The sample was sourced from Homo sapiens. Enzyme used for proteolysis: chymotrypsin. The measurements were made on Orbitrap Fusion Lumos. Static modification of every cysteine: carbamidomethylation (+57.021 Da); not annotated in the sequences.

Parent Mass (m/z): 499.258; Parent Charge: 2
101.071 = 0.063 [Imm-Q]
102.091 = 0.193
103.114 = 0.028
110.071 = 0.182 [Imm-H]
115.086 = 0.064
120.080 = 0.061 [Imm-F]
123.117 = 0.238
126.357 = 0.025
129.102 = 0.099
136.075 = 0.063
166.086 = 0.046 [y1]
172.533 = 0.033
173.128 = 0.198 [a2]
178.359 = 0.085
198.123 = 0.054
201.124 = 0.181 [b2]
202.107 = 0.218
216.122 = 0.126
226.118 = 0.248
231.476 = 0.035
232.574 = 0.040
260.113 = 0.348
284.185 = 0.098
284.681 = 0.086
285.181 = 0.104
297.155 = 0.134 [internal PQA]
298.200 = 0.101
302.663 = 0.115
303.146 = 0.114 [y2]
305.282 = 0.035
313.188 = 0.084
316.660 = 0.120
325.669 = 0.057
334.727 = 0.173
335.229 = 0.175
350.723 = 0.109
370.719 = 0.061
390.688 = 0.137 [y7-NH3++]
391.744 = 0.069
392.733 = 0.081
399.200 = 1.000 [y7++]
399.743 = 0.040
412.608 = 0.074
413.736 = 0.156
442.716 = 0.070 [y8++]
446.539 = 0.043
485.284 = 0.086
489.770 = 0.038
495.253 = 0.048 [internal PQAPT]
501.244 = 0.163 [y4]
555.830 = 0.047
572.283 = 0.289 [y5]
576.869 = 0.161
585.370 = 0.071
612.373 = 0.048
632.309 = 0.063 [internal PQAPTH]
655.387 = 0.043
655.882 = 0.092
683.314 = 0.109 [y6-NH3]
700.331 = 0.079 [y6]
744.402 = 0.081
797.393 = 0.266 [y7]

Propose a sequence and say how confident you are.
1) ISPQAPTHF (99%)

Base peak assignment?
m/z 399.200 is identified as y7++, representing the last 7 residues (PQAPTHF), charge 2+.

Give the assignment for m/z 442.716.
You are looking at y8++ at m/z 442.716, which corresponds to the last 8 residues (SPQAPTHF), charge 2+.

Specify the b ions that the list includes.
b2.

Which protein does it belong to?
Adenosine 5'-monophosphoramidase HINT1 (HINT1, P49773), residues 44 to 52.